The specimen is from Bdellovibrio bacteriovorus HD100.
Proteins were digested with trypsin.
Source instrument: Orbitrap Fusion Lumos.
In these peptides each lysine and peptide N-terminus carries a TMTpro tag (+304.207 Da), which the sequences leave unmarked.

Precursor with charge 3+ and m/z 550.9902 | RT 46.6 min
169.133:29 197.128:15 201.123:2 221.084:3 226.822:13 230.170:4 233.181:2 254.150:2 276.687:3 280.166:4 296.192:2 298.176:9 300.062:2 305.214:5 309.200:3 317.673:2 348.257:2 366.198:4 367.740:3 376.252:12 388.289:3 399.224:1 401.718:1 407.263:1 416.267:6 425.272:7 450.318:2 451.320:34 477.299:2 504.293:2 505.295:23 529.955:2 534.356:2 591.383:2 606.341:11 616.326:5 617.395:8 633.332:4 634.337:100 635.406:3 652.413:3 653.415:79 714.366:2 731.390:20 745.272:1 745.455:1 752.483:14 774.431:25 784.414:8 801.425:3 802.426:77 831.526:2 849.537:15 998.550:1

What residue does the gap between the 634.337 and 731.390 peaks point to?
gap=97.053; residue=proline (P); residue mass=97.053

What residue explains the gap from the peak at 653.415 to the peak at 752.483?
Here the gap is 99.068, a match for valine (V) with its residue mass of 99.068.

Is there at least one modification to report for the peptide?
The answer is no.

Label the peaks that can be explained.
451.320 = y(1)+, 276.687 = y(2)++, 653.415 = y(3)+, 752.483 = y(4)+, 849.537 = y(5)+, 425.272 = y(5)++, 376.252 = b(1)+, 505.295 = b(2)+, 634.337 = b(3)+, 731.390 = b(4)+, 802.426 = b(5)+, 998.550 = b(7)+, 534.356 = y(2)-H2O+, 635.406 = y(3)-H2O+, 367.740 = y(4)-H2O++, 831.526 = y(5)-H2O+, 416.267 = y(5)-H2O++, 616.326 = b(3)-H2O+, 784.414 = b(5)-H2O+, 348.257 = a(1)+, 477.299 = a(2)+, 606.341 = a(3)+, 774.431 = a(5)+, 169.133 = int(PV-CO), 197.128 = int(PV), 201.123 = int(VT), 280.166 = int(PVT-H2O), 298.176 = int(PVT), 399.224 = int(PVTT), 305.214 = intact tag

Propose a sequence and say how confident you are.
  AEEPAPVTTK (99%)

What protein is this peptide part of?
Large-conductance mechanosensitive channel (mscL, Q6MRC6), residues 110 to 119.

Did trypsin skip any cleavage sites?
There are none.

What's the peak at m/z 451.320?
Assignment for m/z 451.320: y(1)+, i.e. the last residue (K), charge 1+.

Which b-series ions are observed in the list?
b1, b2, b3, b4, b5 and b7.